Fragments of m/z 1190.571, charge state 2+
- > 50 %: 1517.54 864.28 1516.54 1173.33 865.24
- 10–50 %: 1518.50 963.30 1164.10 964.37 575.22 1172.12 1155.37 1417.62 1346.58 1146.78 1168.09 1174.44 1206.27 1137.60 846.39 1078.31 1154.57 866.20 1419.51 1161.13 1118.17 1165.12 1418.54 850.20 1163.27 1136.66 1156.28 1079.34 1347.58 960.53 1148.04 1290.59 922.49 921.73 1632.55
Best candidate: KYEVQTDPEVLDLC(+57.02)DTAAGQK
P(correct): 0.90
Close rivals: -
Mods: carbamidomethylation on C14 | Chemical formula: C101H162N26O38S | Calculated mass: 2379.1264 Da | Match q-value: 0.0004 | Precursor neutral mass: 2379.127 Da | Stretches of unproven order: K1-D7, V10-L11, C14-D15, T16-K21
Annotated peaks: 575.22 [y6] | 846.39 [b7-18 or b14(2+)] | 850.20 [y8] | 864.28 [b7] | 865.24 [b7 iso1] | 963.30 [y9] | 964.37 [y9 iso1] | 1078.31 [y10] | 1079.34 [y10 iso1] | 1290.59 [y12] | 1417.62 [b12] | 1418.54 [b12 iso1] | 1419.51 [y13] | 1516.54 [y14] | 1517.54 [y14 iso1]

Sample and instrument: The enzyme used for digestion was trypsin. The technique used to fragment the peptides was CID. Low-resolution MS/MS; allow 0.5 m/z on fragment masses.